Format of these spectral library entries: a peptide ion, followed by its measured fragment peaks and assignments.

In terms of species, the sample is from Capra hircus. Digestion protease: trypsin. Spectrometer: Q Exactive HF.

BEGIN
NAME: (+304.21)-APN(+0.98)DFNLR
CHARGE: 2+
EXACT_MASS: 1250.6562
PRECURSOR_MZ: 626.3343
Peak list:
[103.088,2]
[110.072,2]
[112.087,3] "imm. R-NH3"
[129.103,2]
[130.086,2]
[139.087,12]
[141.093,15]
[141.103,13]
[143.108,11]
[145.101,32]
[147.109,34]
[149.116,9]
[157.097,6]
[158.093,4] "y1-NH3"
[159.104,10]
[163.111,16]
[165.118,7]
[170.101,2]
[175.119,22] "y1"
[186.152,3]
[187.127,3]
[188.111,3]
[188.148,3]
[190.152,2]
[200.140,3]
[201.182,70]
[203.184,37]
[205.190,15]
[213.088,2]
[219.192,30]
[221.194,16]
[223.201,7]
[227.417,2]
[262.118,6]
[271.177,6] "y2-NH3"
[285.200,4]
[288.202,4] "y2"
[304.225,22]
[305.209,32]
[313.195,4]
[318.177,2]
[328.113,10]
[330.147,2]
[348.249,4]
[376.246,28] "b1"
[385.219,5] "y3-NH3"
[387.172,6]
[388.283,3]
[390.299,17]
[399.153,3]
[402.246,3] "y3"
[417.298,3]
[418.294,100]
[447.187,3]
[451.315,17]
[475.182,3]
[486.243,2]
[503.384,10]
[530.322,2]
[531.379,48]
[532.288,2] "y4-NH3"
[544.204,2]
[549.315,36] "y4"
[565.354,6]
[572.200,4]
[589.221,4]
[599.322,2]
[602.455,6]
[605.356,2]
[616.350,2]
[622.380,33]
[630.447,18]
[647.318,2] "y5-NH3"
[664.341,23] "y5"
[674.312,2]
[687.471,5]
[702.309,3]
[703.343,5]
[721.448,20]
[731.437,5]
[762.346,4] "y6-NH3"
[779.364,6] "y6"
[789.361,2]
[801.511,8]
[802.502,3]
[818.540,2]
[819.525,4]
[834.532,18]
[844.519,4]
[859.381,2]
[876.423,30] "y7"
[929.625,2]
[930.618,2]
[947.450,19] "b6-NH3"
[947.622,23]
[1033.653,3]
[1087.714,2]
[1091.742,5]
[1105.535,2]
[1109.558,3]
END
Confidence: firm, 99%